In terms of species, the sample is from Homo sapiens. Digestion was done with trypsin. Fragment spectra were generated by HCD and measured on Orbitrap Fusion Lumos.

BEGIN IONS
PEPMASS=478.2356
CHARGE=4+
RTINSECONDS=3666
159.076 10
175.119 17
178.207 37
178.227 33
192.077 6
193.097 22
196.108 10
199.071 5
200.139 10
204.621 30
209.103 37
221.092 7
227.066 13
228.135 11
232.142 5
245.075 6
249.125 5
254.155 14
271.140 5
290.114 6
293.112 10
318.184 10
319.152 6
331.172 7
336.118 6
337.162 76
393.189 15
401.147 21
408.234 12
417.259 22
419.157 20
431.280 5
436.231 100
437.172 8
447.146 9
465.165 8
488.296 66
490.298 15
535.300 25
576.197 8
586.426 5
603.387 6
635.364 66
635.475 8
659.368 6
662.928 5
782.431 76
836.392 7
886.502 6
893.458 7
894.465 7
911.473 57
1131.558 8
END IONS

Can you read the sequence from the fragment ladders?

Precursor m/z 478.2356, charge 4+, neutral mass 1908.913 Da.

y series, read from the C-terminus, starting from water plus a proton (19.018):
y1 175.119: +156.101 = R
y ion 417.259: +242.140 = maybe E + L/I, or K + N; order not shown
y ion 488.296: +71.037 = A
y ion 635.364: +147.068 = F
y ion 782.431: +147.067 = F
y ion 911.473: +129.042 = E
y ion 1131.558: +220.085 = maybe G + Y; order not shown
Final y -> MH+: 778.36 = an open gap

Take a proton (1.007) as the start and read the b series from the N-terminus:
b2 209.103: +208.096 = maybe A + H; order not shown
b3 337.162: +128.059 = Q
b4 436.231: +99.069 = V
b5 535.300: +99.069 = V
b ion 836.392: +301.092 = maybe D + W; order not shown

Between the cleavages of b 535.300 and y 1131.558, by the precursor mass: 244.07 = maybe D + E, or M(+15.99) + P; order not shown
Between the cleavages of b 836.392 and y 1131.558, by the precursor mass: 57.02 = G
Between the cleavages of b 836.392 and y 911.473, by the precursor mass: 163.06 = Y

That gives [gap 208.096]QVV[gap 244.07]GYEFFA[gap 242.140]R; these steps do not settle the rest.

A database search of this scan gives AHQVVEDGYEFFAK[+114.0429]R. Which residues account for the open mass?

AH accounts for the 208.096 gap (calc. 208.096).
ED accounts for the 244.07 gap (calc. 244.070).
K[+114.0429] accounts for the 242.140 gap (calc. 242.138).
The peptide's calculated mass is 1908.912 Da.

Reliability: firm
Peak annotations:
* 175.12 = y1
* 193.10 = int GY-28
* 200.14 = int QV-28
* 209.10 = b2
* 221.09 = int GY
* 228.14 = int QV
* 293.11 = int YE
* 318.18 = y4^2
* 319.15 = b3-18
* 336.12 = int DGY
* 337.16 = b3
* 408.23 = a4
* 417.26 = y2
* 436.23 = b4
* 465.17 = int EDGY
* 488.30 = y3
* 535.30 = b5
* 635.36 = y4
* 782.43 = y5
* 836.39 = b8
* 893.46 = y6-18
* 894.47 = y6-18 13C
* 911.47 = y6
* 1131.56 = y8